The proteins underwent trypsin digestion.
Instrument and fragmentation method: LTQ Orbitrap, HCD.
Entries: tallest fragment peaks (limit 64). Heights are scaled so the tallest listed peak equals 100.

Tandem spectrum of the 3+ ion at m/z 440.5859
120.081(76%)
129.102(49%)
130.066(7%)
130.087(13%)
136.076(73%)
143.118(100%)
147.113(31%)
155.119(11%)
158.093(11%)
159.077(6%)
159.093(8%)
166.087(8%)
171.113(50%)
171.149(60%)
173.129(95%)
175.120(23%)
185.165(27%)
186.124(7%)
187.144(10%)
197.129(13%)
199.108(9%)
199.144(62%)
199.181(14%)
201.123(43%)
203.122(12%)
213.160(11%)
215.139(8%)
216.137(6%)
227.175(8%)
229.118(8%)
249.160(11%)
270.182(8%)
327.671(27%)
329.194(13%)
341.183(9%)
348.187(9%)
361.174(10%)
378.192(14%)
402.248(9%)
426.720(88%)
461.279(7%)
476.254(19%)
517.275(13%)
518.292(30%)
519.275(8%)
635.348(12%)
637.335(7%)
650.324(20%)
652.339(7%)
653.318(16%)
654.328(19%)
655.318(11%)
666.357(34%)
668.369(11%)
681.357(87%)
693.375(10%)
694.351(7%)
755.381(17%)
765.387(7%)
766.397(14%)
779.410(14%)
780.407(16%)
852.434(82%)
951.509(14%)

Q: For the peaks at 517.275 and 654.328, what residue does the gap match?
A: They sit 137.053 apart, and that matches histidine (H) (residue mass 137.059).

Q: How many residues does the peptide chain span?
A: Length: 12 residues.

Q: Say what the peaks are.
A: 143.118 = a2+, 158.093 = y1-NH3+, 171.113 = b2+, 175.120 = y1+, 270.182 = b3+, 327.671 = y5++, 378.192 = y6++, 402.248 = y3+, 426.720 = y7++, 476.254 = y8++, 517.275 = y4+, 654.328 = y5+, 755.381 = y6+, 852.434 = y7+, 951.509 = y8+

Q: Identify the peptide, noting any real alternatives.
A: AVVVVPTHDNLR
Certainty: 99%

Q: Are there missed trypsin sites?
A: Zero.

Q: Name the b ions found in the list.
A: b2 and b3.

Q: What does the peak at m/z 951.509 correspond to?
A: What appears at m/z 951.509 is y8+, namely the last 8 residues (VPTHDNLR), charge 1+.

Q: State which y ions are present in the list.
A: y1, y3, y4, y5, y6, y7 and y8.